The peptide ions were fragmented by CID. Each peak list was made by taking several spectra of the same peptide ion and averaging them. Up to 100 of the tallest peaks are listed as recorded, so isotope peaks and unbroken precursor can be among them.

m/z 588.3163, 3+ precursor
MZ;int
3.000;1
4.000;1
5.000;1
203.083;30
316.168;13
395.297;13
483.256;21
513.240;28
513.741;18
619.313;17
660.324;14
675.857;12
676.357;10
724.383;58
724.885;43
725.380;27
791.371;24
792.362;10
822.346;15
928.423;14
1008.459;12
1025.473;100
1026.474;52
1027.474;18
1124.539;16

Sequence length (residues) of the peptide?
Peptide length = 16 residues.

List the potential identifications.
MAIPLLVPHMNLNDGK
Estimated confidence: confident
Other possibilities: nothing close

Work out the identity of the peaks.
203.083: b2, 316.168: b3, 483.256: y13+++, 513.240: y9++, 513.741: y9++ isotope, 619.313: y11++, 660.324: y6, 675.857: y12++, 676.357: y12++ isotope, 724.383: y13++, 724.885: y13++ isotope, 725.380: y13++ 2nd isotope, 791.371: y7, 792.362: y7 isotope, 928.423: y8, 1025.473: y9, 1026.474: y9 isotope, 1027.474: y9 2nd isotope, 1124.539: y10